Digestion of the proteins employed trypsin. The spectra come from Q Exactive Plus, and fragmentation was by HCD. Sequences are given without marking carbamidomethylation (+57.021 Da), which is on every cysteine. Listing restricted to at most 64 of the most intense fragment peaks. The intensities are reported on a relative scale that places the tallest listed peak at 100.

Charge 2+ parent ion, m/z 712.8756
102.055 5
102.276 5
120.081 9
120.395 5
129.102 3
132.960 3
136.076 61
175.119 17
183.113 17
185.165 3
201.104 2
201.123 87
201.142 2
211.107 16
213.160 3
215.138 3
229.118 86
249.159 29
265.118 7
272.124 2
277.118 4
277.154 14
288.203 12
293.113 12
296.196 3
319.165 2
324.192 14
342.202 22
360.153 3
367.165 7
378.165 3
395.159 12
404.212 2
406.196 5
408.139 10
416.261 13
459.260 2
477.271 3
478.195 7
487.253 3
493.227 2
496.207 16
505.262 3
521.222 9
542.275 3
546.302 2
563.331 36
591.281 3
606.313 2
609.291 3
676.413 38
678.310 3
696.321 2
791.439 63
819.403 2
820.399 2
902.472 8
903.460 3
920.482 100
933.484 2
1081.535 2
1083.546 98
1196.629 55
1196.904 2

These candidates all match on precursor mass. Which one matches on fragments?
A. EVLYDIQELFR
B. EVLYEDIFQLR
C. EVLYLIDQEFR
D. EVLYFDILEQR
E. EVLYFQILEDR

Final answer: B, EVLYEDIFQLR.

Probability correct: 99%
Assignments: y1 = 175.119, y2 = 288.203, y3 = 416.261, y4 = 563.331, y5 = 676.413, y6 = 791.439, y7 = 920.482, y8 = 1083.546, y8^2+ = 542.275, y9 = 1196.629, b2 = 229.118, b3 = 342.202, b4 = 505.262, y4-NH3 = 546.302, y7-H2O = 902.472, y7-NH3 = 903.460, b2-H2O = 211.107, b3-H2O = 324.192, b4-H2O = 487.253, a1 = 102.055, a2 = 201.123, a4 = 477.271, internal VL-CO = 185.165, internal VL = 213.160, internal LY-CO = 249.159, internal YE-CO = 265.118, internal LY = 277.154, internal YE = 293.113, internal LYE = 406.196, internal YED = 408.139, internal LYED = 521.222, imm(F) = 120.081, imm(Y) = 136.076